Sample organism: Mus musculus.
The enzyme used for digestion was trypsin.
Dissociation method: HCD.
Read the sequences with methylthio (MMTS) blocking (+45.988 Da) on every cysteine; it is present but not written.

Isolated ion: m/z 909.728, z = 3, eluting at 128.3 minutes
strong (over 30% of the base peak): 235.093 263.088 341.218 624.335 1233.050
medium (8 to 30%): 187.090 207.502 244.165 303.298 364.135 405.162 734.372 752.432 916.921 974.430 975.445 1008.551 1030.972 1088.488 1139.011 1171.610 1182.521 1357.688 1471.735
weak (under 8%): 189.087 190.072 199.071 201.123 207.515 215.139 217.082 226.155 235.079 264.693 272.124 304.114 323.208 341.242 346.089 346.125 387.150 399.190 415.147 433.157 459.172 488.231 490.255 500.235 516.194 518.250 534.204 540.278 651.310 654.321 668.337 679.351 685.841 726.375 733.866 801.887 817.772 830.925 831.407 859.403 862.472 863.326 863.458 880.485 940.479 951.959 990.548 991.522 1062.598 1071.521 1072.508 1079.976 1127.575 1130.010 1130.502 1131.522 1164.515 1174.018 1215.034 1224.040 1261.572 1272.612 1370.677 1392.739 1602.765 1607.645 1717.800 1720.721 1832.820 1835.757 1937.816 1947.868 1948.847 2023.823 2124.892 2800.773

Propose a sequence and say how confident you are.
- CITSTDIDDDMNWYQQKPGEPPK (very strong)

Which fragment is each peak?
  235.093 a2
  341.218 y3
  624.335 y6
  263.088 b2
  1233.050 y21++
  974.430 y16++
  1088.488 y18++
  1030.972 y17++
  1171.610 y10
  1182.521 y20++
  1008.551 y9
  1139.011 y19++
  752.432 y7
  916.921 y15++
  244.165 y2
  364.135 b3
  1357.688 y11
  1471.735 y12
  405.162 int(TSTD)
  859.403 y14++
  801.887 y13++
  1174.018 y20-NH3++
  189.087 int(TS)
  880.485 y8
  1224.040 y21-H2O++
  433.157 b4-H2O
  991.522 y9-NH3
  1602.765 y13
  346.125 b3-H2O
  1717.800 y14
  863.458 y8-NH3
  323.208 y3-H2O
  1947.868 y16
  304.114 int(STD)
  679.351 y11++
  1130.502 y19-NH3++
  534.204 b5-H2O
  346.089 int(DDD)
  215.139 int(IT)
  1832.820 y15
  1079.976 y18-NH3++
  226.155 y2-H2O
  459.172 int(DIDD)
  199.071 int(TD-H2O)
  1130.010 y19-H2O++
  217.082 int(TD)
  862.472 y8-H2O

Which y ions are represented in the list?
y2, y3, y6, y7, y8, y9, y10, y11, y12, y13, y14, y15, y16, y17, y18, y19, y20 and y21.